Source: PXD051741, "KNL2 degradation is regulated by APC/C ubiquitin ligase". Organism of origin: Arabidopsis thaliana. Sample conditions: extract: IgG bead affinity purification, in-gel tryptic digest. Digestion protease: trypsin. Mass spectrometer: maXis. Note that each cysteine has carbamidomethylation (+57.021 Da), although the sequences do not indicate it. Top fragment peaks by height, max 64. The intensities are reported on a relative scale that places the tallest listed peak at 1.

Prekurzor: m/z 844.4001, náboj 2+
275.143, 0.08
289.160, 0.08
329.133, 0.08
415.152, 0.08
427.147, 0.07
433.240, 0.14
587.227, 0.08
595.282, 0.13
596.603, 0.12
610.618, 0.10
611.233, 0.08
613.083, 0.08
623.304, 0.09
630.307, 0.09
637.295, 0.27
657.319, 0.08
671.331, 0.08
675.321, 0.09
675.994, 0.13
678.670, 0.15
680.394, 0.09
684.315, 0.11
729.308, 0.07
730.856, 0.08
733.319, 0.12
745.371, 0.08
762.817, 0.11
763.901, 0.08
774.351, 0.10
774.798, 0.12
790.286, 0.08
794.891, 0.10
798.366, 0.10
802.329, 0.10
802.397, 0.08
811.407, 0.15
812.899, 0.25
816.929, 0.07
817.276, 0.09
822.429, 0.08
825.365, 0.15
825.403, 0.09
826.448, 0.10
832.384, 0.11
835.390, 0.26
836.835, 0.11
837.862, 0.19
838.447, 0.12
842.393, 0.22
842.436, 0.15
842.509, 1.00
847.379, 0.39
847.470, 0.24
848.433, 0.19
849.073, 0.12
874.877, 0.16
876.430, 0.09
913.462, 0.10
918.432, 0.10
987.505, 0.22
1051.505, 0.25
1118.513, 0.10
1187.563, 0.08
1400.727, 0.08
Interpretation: EIHEQPESLTTTM[Oxidation]R
Confidence: 60%
Neutral mass: 1686.786 Da
Peaks accounted for:
637.295,b5
675.321,b12-NH3++
825.403,y7
835.390,precursor-H2O++
987.505,y9-CH4SO
1051.505,y9